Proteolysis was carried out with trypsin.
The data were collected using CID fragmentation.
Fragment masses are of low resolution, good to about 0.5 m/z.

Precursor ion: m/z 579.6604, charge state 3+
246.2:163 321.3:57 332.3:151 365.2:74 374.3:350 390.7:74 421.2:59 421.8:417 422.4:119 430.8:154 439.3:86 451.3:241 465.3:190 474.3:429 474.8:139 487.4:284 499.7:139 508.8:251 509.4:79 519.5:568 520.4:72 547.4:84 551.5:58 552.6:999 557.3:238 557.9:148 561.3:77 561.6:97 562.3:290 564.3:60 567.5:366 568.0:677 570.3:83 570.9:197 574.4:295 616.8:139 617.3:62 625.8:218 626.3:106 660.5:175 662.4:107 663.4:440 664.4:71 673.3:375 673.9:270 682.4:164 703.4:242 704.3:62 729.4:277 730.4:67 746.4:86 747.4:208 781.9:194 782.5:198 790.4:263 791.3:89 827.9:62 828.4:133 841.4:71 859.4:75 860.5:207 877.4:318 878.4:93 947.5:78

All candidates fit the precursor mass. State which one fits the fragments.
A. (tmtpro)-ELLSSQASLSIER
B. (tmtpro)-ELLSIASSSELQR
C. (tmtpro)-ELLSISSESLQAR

C, that is, (tmtpro)-ELLSISSESLQAR.

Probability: 99%
Peak annotations: 474.3 is b6++, 673.3 is b10-H2O++, 374.3 is y3, 877.4 is y8, 574.4 is y5, 487.4 is y4, 729.4 is b4-H2O, 790.4 is y7, 508.8 is b7-H2O++, 703.4 is y6, 557.3 is y5-NH3, 625.8 is b9++, 747.4 is b4, 860.5 is b5, 781.9 is b12++, 465.3 is b6-H2O++, 660.5 is b3, 682.4 is b10++, 246.2 is y2, 616.8 is b9-H2O++, 878.4 is y8 iso1, 791.3 is y7 iso1, 746.4 is b11++, 439.3 is y8++, 547.4 is b2, 947.5 is b6, 730.4 is b4-H2O iso1, 704.3 is y6 iso1